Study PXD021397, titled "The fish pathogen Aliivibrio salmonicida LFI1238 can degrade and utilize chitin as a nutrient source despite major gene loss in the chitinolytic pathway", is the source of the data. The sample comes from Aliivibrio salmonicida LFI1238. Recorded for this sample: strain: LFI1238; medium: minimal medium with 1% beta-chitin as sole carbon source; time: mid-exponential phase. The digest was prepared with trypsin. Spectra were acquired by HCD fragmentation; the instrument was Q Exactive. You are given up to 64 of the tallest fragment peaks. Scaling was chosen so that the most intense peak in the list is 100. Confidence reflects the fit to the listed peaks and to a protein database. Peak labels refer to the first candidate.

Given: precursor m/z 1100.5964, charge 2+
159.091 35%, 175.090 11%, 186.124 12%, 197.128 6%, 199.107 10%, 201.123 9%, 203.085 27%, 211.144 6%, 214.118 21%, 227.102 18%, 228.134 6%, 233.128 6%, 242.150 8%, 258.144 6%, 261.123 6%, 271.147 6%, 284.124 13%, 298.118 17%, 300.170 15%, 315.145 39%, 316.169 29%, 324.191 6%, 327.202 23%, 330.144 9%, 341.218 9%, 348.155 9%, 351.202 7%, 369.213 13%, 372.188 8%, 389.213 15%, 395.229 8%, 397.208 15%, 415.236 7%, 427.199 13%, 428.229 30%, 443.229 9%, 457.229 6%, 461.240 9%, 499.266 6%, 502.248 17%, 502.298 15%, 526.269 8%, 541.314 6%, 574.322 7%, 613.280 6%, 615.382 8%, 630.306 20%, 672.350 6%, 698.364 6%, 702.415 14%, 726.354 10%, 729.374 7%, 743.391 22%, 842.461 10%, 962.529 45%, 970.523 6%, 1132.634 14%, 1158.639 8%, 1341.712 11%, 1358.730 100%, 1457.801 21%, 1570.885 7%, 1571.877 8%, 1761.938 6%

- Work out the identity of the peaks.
  y3 +NQK 389.213
y4 +I 502.298
y5 +I 615.382
y6 +S 702.415
y8 +PY 962.529
y10 +GL 1132.634
y12 +PE 1358.730
y13 +V 1457.801
y14 +I 1570.885
b2 +AM 203.085
b3 +L 316.169
b4 +W 502.248
b5 +Q 630.306
b6 +I 743.391
b7 +V 842.461
y2-NH3 258.144
y3-NH3 372.188
y12-NH3 1341.712
b5-NH3 613.280
a2 175.090
int. VP 197.128
int. PE-CO 199.107
int. SI 201.123
int. LP 211.144
int. PE 227.102
int. IN 228.134
int. PY-CO 233.128
int. QI 242.150
int. PY 261.123
int. PEG 284.124
int. LW 300.170
int. WQ 315.145
int. PYS-H2O 330.144
int. QIV 341.218
int. PYS 348.155
int. PEGL 397.208
int. LWQ 428.229
int. LPYS 461.240
int. LWQI 541.314
int. PYSII 574.322
immonium W 159.091
y14 isotope 1571.877

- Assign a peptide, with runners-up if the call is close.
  {"AMLWQIVPEGLPYSIINQK": "firm"}

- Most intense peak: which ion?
  m/z 1358.730 is assigned as y12, that is, the last 12 residues (PEGLPYSIINQK), charge 1+.

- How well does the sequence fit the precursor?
  The calculated m/z comes out at 1100.5954, for an error of +0.9 ppm.

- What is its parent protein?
  DNA-directed RNA polymerase subunit beta' (rpoC, B6ENR2), residues 577 to 595.

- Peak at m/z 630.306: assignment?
  What appears at m/z 630.306 is b5, namely the first 5 residues (AMLWQ), charge 1+.